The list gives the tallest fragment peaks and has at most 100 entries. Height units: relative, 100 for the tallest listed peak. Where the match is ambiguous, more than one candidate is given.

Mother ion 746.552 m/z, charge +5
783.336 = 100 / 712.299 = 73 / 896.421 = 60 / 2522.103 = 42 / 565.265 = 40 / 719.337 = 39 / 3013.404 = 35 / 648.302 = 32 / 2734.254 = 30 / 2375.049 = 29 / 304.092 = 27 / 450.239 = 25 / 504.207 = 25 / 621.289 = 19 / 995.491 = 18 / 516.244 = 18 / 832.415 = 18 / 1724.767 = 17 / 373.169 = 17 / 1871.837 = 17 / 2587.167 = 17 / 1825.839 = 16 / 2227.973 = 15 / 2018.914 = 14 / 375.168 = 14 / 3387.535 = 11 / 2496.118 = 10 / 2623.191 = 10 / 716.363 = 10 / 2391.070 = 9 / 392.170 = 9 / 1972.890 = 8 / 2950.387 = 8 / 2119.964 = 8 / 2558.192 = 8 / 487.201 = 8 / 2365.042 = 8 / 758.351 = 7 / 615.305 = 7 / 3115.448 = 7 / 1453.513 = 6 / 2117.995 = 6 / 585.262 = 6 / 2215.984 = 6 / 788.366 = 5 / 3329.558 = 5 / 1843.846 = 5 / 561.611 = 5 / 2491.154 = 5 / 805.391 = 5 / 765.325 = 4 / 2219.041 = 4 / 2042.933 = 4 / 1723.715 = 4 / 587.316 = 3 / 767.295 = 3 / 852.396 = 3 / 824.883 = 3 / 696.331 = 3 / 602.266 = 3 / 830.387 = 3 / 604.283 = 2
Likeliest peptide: IVMGDVTPASDLHHPFHLHGYDFFVIAM[Oxidation]DQFR, probability 90%
Modifications: oxidation on M28
Elemental formula: C172H246N44O46S2
Calculated mass: 3727.7704 Da
Matched intensity: 63%
From protein: Laccase BP76 (A0A0S3AND7)
Precursor neutral mass: 3727.724 Da
Cleavage: one end was not made by the enzyme
Residues whose order the peaks leave open: I1-D5, P8-F23, Q30-R32
Peaks accounted for: 304.092 is internal MGD, 373.169 is internal GDVT, 392.170 is y6++, 450.239 is y3, 516.244 is b5, 565.265 is y4, 587.316 is a6, 615.305 is b6, 621.289 is internal PASDLH, 648.302 is y5-CH4SO, 712.299 is y5, 716.363 is b7, 719.337 is y6-CH4SO, 765.325 is y6-H2O, 783.336 is y6, 896.421 is y7, 995.491 is y8, 2375.049 is y19-H2O, 2587.167 is b23, 2734.254 is b24, 3013.404 is y25

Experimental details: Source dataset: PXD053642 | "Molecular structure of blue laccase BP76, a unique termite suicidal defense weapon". Organism of origin: Neocapritermes taracua. The study determines the structure of the native blue laccase BP76 that termite workers store externally for suicidal colony defence. A single LC-MS/MS run of digested purified protein was used to characterise the modification product of a K189–C292 crosslink and to confirm suspected sequence mutations. Recorded for this sample: material: purified blue laccase BP76 protein; extract: LysC and trypsin digest. Digested with trypsin. The instrument in this experiment was timsTOF SCP.